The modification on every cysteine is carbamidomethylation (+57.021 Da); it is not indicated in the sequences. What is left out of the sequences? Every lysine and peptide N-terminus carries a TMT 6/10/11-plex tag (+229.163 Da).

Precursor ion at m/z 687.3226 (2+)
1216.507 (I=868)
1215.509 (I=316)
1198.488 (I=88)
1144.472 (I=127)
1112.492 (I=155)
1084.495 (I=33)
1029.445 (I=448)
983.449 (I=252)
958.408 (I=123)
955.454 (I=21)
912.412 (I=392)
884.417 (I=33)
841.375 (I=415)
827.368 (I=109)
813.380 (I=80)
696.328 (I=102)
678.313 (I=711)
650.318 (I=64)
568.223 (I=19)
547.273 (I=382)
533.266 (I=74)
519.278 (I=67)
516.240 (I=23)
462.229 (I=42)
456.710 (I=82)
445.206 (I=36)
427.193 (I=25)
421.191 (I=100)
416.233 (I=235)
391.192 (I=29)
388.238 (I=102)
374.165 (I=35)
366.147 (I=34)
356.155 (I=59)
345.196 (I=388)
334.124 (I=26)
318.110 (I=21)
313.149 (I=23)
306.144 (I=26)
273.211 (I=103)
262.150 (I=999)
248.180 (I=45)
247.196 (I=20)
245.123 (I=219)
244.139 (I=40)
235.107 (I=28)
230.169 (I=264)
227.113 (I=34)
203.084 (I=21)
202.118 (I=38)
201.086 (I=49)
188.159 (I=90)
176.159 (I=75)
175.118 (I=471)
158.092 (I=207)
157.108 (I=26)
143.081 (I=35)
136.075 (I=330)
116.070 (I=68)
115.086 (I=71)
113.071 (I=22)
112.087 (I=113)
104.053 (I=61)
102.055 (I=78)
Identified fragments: 102.055 [imm(E)]; 104.053 [imm(M)]; 112.087 [imm(R-NH3)]; 115.086 [internal AA-CO]; 136.075 [imm(Y)]; 143.081 [internal AA]; 157.108 [y1-H2O]; 158.092 [y1-NH3]; 175.118 [y1]; 201.086 [internal AE]; 203.084 [internal AM]; 230.169 [cleaved tag]; 235.107 [internal YA]; 244.139 [y2-H2O]; 245.123 [y2-NH3]; 262.150 [y2]; 306.144 [internal YAA]; 334.124 [internal AMM]; 345.196 [b1]; 366.147 [internal MYA]; 374.165 [y3-NH3]; 388.238 [a2]; 391.192 [y3]; 416.233 [b2]; 445.206 [y4-NH3]; 462.229 [y4]; 516.240 [y5-NH3]; 519.278 [a3]; 533.266 [y5]; 547.273 [b3]; 650.318 [a4]; 678.313 [b4]; 696.328 [y6]; 813.380 [a5]; 827.368 [y7]; 841.375 [b5]; 884.417 [a6]; 912.412 [b6]; 955.454 [a7]; 958.408 [y8]; 983.449 [b7]; 1029.445 [y9]; 1084.495 [a8]; 1112.492 [b8]
Putative peptide: DAMMYAAESR (confidence 99%)
Mods: only the fixed ones; Chemical formula: C54[13C]4H93N14[15N]O19S2; Bonds covered: 9 of 9; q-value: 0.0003; Source protein: Clathrin heavy chain (NEMVEDRAFT_v1g163153, A7RVC0); Residues: 1537-1546; Neutral mass: 1372.631 Da; Residues the ladder does not order: none

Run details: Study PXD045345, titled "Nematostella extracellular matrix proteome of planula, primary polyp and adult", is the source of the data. Species: Nematostella vectensis. Recorded for this sample: material: decellularized mesoglea (extracellular matrix). Protease for the digest: trypsin. Run on Q Exactive.